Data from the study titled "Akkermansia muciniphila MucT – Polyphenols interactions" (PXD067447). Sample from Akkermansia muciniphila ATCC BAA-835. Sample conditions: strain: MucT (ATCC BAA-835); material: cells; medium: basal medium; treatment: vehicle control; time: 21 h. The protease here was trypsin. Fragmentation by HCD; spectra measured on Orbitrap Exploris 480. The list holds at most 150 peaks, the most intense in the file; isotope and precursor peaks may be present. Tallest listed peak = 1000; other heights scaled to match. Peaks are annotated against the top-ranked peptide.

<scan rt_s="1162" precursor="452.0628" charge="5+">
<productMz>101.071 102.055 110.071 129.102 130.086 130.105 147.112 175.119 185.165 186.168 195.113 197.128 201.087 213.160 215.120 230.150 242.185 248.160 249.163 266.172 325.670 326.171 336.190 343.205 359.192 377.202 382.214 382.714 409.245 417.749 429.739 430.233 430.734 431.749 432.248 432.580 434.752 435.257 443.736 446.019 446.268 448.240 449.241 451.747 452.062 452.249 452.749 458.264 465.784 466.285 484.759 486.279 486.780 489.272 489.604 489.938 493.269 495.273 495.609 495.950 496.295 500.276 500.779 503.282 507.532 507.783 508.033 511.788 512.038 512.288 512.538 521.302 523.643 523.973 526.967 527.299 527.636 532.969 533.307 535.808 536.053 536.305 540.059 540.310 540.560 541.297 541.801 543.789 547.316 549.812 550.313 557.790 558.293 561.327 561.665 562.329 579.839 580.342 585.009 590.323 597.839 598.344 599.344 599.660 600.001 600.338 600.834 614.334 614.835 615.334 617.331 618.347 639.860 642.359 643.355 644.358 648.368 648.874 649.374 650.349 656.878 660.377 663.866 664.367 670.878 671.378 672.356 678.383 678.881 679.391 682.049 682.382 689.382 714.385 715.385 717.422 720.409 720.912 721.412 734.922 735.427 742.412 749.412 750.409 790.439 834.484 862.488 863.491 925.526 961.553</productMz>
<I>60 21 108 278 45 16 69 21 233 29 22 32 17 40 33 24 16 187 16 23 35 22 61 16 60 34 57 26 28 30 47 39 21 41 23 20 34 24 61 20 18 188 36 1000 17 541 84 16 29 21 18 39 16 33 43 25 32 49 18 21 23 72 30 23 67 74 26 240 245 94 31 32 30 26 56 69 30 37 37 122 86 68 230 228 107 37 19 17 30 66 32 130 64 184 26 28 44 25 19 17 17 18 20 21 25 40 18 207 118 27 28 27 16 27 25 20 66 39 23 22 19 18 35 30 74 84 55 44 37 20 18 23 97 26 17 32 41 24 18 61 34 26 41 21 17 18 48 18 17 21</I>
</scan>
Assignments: 147.112 -> y1 | 248.160 -> y2 | 377.202 -> y3 | 448.240 -> y4 | 561.327 -> y5 | 689.382 -> y6 | 409.245 -> y7 2+ | 465.784 -> y8 2+ | 579.839 -> y10 2+ | 648.368 -> y11 2+ | 682.049 -> y17 3+ | 432.248 -> y18 5+ | 213.160 -> b2 | 862.488 -> b7 | 431.749 -> b7 2+ | 961.553 -> b8 | 549.812 -> b9 2+ | 599.344 -> b10 2+ | 663.866 -> b11 2+ | 720.409 -> b12 2+ | 129.102 -> y1-H2O | 130.086 -> y1-NH3 | 230.150 -> y2-H2O | 359.192 -> y3-H2O | 430.233 -> y4-H2O | 671.378 -> y6-H2O | 672.356 -> y6-NH3 | 336.190 -> y6-H2O 2+ | 521.302 -> y9-H2O 2+ | 639.860 -> y11-NH3 2+ | 541.297 -> b9-NH3 2+ | 185.165 -> a2 | 452.062 -> prec 5+ | 101.071 -> imm. Q | 102.055 -> imm. E | 110.071 -> imm. H | 130.105 -> y1-H2O 13C | 186.168 -> a2 13C | 249.163 -> y2 13C | 449.241 -> y4 13C | 466.285 -> y8 2+ 13C | 541.801 -> b9-NH3 2+ 13C | 550.313 -> b9 2+ 13C | 562.329 -> y5 13C | 580.342 -> y10 2+ 13C | 648.874 -> y11 2+ 13C | 649.374 -> y11 2+ 13C2 | 664.367 -> b11 2+ 13C | 682.382 -> y17 3+ 13C | 720.912 -> b12 2+ 13C | 721.412 -> b12 2+ 13C2 | 863.491 -> b7 13C
Best match: VILREHNVHVELKQIAETK
How sure: high, 99%
Modifications: none; Elemental formula: C100H170N30O29; Bonds covered: 14 of 18; Observed mass: 2255.278 Da; Residues the ladder does not order: L3-N7